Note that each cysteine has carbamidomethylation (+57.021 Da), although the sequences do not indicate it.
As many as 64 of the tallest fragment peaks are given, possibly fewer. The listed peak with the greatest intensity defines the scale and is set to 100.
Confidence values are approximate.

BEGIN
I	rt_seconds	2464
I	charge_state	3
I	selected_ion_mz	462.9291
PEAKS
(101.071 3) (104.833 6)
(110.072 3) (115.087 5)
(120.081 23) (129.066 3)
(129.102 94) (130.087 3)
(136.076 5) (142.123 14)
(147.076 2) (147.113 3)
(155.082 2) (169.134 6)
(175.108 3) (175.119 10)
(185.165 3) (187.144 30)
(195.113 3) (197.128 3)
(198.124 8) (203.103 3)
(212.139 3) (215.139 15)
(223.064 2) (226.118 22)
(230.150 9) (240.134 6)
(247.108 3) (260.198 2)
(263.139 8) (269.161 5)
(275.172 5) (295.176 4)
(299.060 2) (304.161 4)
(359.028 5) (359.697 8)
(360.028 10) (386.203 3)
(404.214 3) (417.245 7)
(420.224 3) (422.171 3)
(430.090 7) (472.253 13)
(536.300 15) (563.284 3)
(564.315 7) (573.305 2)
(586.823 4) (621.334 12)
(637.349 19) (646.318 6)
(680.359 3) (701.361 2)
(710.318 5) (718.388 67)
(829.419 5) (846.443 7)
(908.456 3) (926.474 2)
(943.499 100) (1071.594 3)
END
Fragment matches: 175.12 is y1; 304.16 is y2; 417.25 is y3; 564.32 is y4; 621.33 is y5; 718.39 is y6; 359.70 is y6++; 846.44 is y7; 943.50 is y8; 472.25 is y8++; 1071.59 is y9; 536.30 is y9++; 586.82 is y10++; 637.35 is y11++; 215.14 is b2; 701.36 is y6-NH3; 829.42 is y7-NH3; 926.47 is y8-NH3; 197.13 is b2-H2O; 187.14 is a2; 155.08 is internal PG; 175.11 is internal TT-CO; 198.12 is internal PQ-CO; 203.10 is internal TT; 212.14 is internal TK-H2O; 226.12 is internal PQ; 230.15 is internal TK; 101.07 is imm(Q); 120.08 is imm(F)
Peptide: ITTKPQPGFLER 99%
Mods: none
Chemical formula: C63H103N17O18
Precursor error: -0.9 ppm
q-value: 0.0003
Measured neutral mass: 1385.765 Da

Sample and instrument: The material is from Sus scrofa domesticus. The sample: material: cerebellar synaptosome AMPA receptor complexes; treatment: GluA4 nanobody (Nb74) pull-down. Proteolytic enzyme: trypsin. These are HCD spectra acquired on Q Exactive Plus.